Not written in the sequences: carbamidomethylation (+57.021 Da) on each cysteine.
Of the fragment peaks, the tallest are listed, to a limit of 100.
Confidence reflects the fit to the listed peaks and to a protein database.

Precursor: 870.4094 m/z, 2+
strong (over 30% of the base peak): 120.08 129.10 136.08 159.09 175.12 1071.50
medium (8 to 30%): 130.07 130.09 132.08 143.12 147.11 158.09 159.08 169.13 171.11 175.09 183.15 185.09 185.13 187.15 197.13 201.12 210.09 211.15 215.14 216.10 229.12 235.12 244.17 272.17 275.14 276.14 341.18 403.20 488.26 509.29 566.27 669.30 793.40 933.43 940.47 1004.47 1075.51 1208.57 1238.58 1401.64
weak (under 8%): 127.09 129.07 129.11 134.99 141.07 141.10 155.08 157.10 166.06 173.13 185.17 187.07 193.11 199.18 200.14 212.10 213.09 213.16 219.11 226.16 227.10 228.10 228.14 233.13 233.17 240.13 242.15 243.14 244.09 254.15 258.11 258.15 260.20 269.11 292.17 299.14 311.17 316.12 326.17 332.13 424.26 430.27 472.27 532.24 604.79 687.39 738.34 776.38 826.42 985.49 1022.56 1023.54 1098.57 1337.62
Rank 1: (fo)-VFQEHMFNLNNYR
Confidence in the match: 0.85
Not ruled out: something unlisted [0.15]
Mods: formylation on the N-terminus; Precursor mass error: +9.0 ppm; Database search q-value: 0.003; Source protein: Exported protein (KsCSTR_21230, Q1Q303); Protein positions: 149-161; Stretches of unproven order: V1-F2, N8-L9, N10-Y12
Peak annotations: 120.08: imm(F), 129.11: imm(R), 136.08: imm(Y), 158.09: y1-NH3, 175.12: y1, 275.14: b2, 403.20: b3, 532.24: b4, 566.27: y4, 604.79: y9++, 669.30: b5, 793.40: y6, 940.47: y7, 1071.50: y8, 1208.57: y9, 1337.62: y10

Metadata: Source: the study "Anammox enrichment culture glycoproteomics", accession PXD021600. Species listed for the study: Candidatus Kuenenia stuttgartensis and Candidatus Brocadia sapporoensis. The sample: material: enrichment culture biomass. The digestion used trypsin. Instrument used: Q Exactive. Fragmentation used: HCD.